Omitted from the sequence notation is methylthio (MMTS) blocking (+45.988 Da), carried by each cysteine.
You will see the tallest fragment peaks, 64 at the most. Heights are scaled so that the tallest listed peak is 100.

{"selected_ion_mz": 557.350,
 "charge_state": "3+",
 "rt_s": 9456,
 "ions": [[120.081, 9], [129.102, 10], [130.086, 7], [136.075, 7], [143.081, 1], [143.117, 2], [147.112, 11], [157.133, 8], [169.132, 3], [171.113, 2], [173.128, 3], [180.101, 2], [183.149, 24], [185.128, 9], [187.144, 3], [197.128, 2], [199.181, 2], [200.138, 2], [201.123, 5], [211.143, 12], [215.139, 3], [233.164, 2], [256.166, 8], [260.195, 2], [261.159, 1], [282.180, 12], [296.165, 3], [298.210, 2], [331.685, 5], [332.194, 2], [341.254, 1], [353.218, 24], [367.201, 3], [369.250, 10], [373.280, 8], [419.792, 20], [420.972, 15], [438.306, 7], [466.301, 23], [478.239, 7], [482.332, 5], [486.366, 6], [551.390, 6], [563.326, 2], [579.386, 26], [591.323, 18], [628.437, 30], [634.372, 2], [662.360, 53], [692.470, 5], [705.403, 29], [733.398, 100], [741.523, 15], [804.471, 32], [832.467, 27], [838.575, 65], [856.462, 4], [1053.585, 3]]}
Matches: {"RSAYLAAVPIAAILIK": "possible", "RSAYLAAVPLAAILIK": "possible"}
Observed mass: 1669.028 Da
Peak labels for the leading candidate: 129.10 (y1-18), 130.09 (y1-17), 136.08 (immonium Y), 143.08 (internal AA), 143.12 (internal AV-28), 147.11 (y1), 157.13 (internal LA-28), 169.13 (internal VP-28), 171.11 (internal AV), 183.15 (internal PI-28), 185.13 (internal LA), 187.14 (y3^2+), 197.13 (internal VP), 211.14 (internal PI), 256.17 (internal LAA), 260.20 (y2), 282.18 (internal PIA), 296.17 (b5^2+), 298.21 (internal AIL), 331.69 (b6^2+), 353.22 (internal PIAA), 367.20 (b7^2+), 369.25 (internal IAAI), 373.28 (y3), 419.79 (y8^2+), 466.30 (internal PIAAI), 478.24 (b4), 486.37 (y4), 563.33 (a5), 579.39 (internal PIAAIL), 591.32 (b5), 628.44 (y6), 662.36 (b6), 705.40 (a7), 733.40 (b7), 741.52 (y7), 804.47 (a8), 832.47 (b8), 838.58 (y8)

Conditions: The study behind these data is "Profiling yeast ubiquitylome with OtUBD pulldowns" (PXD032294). The sample was prepared from Saccharomyces cerevisiae. Conditions of this sample: material: whole cell lysate, affinity pulldown eluate; medium: YPD; time: mid-exponential phase. Enzyme used for proteolysis: trypsin. Measurements were performed with Q Exactive as the instrument.